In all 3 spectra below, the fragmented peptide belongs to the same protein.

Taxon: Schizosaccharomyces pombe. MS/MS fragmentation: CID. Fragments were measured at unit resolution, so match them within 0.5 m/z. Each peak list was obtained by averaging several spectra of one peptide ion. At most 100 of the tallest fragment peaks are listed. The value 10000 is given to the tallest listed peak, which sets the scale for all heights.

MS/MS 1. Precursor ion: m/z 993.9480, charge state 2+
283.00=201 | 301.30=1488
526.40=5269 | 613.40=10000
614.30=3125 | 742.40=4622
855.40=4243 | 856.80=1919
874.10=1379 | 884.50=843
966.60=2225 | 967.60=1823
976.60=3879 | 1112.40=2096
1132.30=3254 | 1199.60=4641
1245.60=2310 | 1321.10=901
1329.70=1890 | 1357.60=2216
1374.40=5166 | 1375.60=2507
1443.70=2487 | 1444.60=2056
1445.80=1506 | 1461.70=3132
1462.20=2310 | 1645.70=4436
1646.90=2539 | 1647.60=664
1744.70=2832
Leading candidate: NQVSDDESQELESPQGPK - 0.99
Peak annotations: 301.30 = y3 | 526.40 = y5 | 613.40 = y6 | 742.40 = y7 | 855.40 = y8 | 1112.40 = y10 | 1199.60 = y11 | 1443.70 = y13 | 1645.70 = y15 | 1744.70 = y16 | 1132.30 = b10 | 1245.60 = b11 | 1374.40 = b12 | 1461.70 = b13 | 283.00 = y3-H2O | 966.60 = y9-H2O | 1357.60 = b12-NH3 | 614.30 = y6+i | 1375.60 = b12+i

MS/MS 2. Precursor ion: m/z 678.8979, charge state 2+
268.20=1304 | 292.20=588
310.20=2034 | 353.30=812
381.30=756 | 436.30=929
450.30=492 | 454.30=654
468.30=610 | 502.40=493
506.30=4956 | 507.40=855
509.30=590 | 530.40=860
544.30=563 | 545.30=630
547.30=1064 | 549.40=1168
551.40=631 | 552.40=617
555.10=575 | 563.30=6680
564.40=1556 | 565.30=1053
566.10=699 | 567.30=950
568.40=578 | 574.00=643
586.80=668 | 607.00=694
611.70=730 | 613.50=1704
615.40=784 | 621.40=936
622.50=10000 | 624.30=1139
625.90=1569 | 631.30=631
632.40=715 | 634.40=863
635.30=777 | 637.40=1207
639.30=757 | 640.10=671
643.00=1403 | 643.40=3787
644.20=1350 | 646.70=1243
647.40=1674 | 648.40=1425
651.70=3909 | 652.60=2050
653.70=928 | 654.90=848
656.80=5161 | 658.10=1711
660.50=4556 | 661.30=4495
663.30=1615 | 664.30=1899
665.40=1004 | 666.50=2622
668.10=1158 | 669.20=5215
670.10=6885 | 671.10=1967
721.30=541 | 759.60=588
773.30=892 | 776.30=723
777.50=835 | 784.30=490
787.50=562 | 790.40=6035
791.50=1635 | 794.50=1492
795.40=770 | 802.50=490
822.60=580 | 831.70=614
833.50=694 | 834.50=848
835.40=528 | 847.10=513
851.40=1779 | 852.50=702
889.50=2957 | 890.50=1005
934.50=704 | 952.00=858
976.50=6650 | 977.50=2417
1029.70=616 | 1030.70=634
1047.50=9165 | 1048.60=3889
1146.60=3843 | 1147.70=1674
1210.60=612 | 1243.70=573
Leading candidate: IPVASVNIGPVYK - 0.99
Peak annotations: 506.30 = y4 | 563.30 = y5 | 790.40 = y7 | 889.50 = y8 | 976.50 = y9 | 1047.50 = y10 | 1146.60 = y11 | 1243.70 = y12 | 622.50 = y12²⁺ | 381.30 = b4 | 468.30 = b5 | 567.30 = b6 | 794.50 = b8 | 851.40 = b9 | 1210.60 = b12 | 545.30 = y5-H2O | 450.30 = b5-H2O | 663.30 = b7-H2O | 664.30 = b7-NH3 | 777.50 = b8-NH3 | 833.50 = b9-H2O | 834.50 = b9-NH3 | 353.30 = a4 | 310.20 = b3 or y2 | 670.10 = precursor-H2O²⁺ | 507.40 = y4+i | 564.40 = y5+i | 665.40 = b7-NH3+i | 791.50 = y7+i | 795.40 = b8+i | 835.40 = b9-NH3+i | 852.50 = b9+i | 890.50 = y8+i | 977.50 = y9+i | 1048.60 = y10+i | 1147.70 = y11+i

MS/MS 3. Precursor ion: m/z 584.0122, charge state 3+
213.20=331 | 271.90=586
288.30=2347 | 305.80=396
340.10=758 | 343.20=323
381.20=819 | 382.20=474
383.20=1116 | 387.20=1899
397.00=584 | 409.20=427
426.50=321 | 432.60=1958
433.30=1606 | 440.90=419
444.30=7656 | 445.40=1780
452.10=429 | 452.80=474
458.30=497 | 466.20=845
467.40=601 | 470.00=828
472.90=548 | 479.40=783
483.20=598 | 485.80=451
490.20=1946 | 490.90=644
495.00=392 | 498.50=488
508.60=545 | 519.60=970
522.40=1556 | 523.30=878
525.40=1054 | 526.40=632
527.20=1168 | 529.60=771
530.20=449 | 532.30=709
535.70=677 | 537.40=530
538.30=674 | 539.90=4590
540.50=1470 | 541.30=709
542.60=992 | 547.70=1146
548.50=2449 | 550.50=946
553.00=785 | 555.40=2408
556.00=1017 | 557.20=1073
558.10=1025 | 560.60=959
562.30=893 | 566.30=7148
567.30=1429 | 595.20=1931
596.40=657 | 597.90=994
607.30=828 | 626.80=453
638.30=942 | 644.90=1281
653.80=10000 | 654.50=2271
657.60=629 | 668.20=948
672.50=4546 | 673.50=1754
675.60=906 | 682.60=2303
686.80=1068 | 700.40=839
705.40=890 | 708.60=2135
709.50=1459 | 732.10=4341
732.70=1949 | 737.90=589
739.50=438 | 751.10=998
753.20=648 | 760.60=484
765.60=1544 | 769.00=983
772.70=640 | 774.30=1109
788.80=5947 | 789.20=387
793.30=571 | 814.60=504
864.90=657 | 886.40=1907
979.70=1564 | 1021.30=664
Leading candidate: RDPIILGVDVVEGVLR - 0.99
Peak annotations: 288.30 = y2 | 387.20 = y3 | 444.30 = y4 | 672.50 = y6 | 886.40 = y8 | 708.60 = b6 | 765.60 = b7 | 979.70 = b9 | 539.90 = b10²⁺ | 653.80 = b12²⁺ | 732.10 = b14²⁺ | 788.80 = b15²⁺ | 555.40 = y5-H2O | 682.60 = b13²⁺ or y13-H2O²⁺ | 445.40 = y4+i | 673.50 = y6+i

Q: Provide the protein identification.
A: Eukaryotic translation initiation factor 5B (SPAC56F8.03, Q10251).

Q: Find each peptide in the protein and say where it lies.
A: NQVSDDESQELESPQGPK (70-87), IPVASVNIGPVYK (856-868), RDPIILGVDVVEGVLR (956-971).

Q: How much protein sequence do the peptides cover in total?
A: In residues: 47 of 1079, or 4%.